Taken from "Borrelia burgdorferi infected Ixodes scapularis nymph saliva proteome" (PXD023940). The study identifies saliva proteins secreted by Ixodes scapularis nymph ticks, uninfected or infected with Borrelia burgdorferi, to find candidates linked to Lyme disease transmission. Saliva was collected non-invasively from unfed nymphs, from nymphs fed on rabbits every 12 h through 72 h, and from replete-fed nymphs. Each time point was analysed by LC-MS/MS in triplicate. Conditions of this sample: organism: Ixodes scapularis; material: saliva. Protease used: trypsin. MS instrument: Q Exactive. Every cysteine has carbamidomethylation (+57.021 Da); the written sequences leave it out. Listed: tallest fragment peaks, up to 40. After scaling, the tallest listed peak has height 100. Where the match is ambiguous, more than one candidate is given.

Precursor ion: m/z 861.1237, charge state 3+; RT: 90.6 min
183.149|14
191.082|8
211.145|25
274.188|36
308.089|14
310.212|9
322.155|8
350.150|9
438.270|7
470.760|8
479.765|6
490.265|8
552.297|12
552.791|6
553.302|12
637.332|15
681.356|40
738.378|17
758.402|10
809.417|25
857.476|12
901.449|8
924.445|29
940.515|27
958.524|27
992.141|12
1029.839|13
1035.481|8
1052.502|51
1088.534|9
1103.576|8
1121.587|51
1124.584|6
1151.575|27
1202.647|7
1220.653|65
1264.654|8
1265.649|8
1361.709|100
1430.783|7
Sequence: KAGLSSVDVTYVPLVQDATFTDVR
Confidence in the match: almost certain, 99%
Modifications: none; Elemental formula: C115H185N29O38; Monoisotopic mass: 2580.3435 Da; Mass error: +2.2 ppm; Backbone bonds with an ion: 14 of 23; Source protein: Niemann-Pick type C1 domain-containing protein, putative (8052633, B7PQ15); Precursor neutral mass: 2580.349 Da; Residues the ladder does not order: K1-D8, T21-D22, V23-R24
Assigned peaks: 274.188 y2; 490.265 y4; 637.332 y5; 738.378 y6; 809.417 y7; 924.445 y8; 1052.502 y9; 1151.575 y10; 1264.654 y11; 1361.709 y12; 681.356 y12^2; 758.402 b8; 857.476 b9; 958.524 b10; 479.765 b10^2; 1121.587 b11; 1220.653 b12; 1430.783 b14; 1035.481 y9-17; 940.515 b10-18; 470.760 b10-18^2; 1103.576 b11-18; 552.297 b11-18^2; 1202.647 b12-18; 183.149 internal PL-28; 211.145 internal PL; 310.212 internal VPL; 438.270 internal PLVQ; 553.302 internal PLVQD; 1265.649 y11 isotope